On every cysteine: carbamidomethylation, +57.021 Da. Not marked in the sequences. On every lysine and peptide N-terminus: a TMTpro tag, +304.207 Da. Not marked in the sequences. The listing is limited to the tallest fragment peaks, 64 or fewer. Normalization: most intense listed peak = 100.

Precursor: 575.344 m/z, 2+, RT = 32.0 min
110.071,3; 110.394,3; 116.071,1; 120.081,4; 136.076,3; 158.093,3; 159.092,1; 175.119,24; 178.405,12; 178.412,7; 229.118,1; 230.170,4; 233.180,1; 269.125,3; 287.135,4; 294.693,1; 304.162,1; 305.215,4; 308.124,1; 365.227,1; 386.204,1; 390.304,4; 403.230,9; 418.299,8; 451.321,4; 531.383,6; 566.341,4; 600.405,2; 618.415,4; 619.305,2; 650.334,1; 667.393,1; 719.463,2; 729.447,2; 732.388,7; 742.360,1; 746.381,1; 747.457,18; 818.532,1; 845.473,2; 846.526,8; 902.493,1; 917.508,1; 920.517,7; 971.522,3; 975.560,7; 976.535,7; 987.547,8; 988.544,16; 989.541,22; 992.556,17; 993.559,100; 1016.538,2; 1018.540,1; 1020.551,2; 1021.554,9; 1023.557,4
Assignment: IISELDR
Match confidence: 45%
Other candidates: LISELDR - 45%
Precursor neutral mass: 1148.673 Da
Peak assignments (top candidate): 175.119 [y1] | 747.457 [b4] | 403.230 [y3] | 418.299 [b1] | 732.388 [y6] | 975.560 [b6] | 531.383 [b2] | 566.341 [prec-H2O^2+] | 618.415 [b3] | 305.215 [whole tag] | 390.304 [a1] | 158.093 [y1-NH3] | 619.305 [y5] | 729.447 [b4-H2O] | 719.463 [a4] | 600.405 [b3-H2O] | 386.204 [y3-NH3]

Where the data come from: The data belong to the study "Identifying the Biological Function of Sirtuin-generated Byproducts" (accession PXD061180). The sample was obtained from Homo sapiens. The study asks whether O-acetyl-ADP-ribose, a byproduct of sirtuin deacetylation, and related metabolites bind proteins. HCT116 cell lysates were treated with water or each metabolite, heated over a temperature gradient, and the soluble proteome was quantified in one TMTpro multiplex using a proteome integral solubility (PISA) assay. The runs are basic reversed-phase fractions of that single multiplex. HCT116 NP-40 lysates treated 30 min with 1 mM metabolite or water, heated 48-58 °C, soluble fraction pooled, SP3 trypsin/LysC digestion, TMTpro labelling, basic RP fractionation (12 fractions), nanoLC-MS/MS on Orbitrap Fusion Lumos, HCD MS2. Conditions of this sample: strain: HCT116; material: cell lysate; extract: soluble fraction after 48-58 °C heat gradient; multiplexed treatments: water control, O-acetyl-ADP-ribose, ADP-ribose, nicotinamide, NAD, AMP (1 mM each). enzyme=trypsin. Instrument used: Orbitrap Fusion Lumos. Fragmentation used: HCD.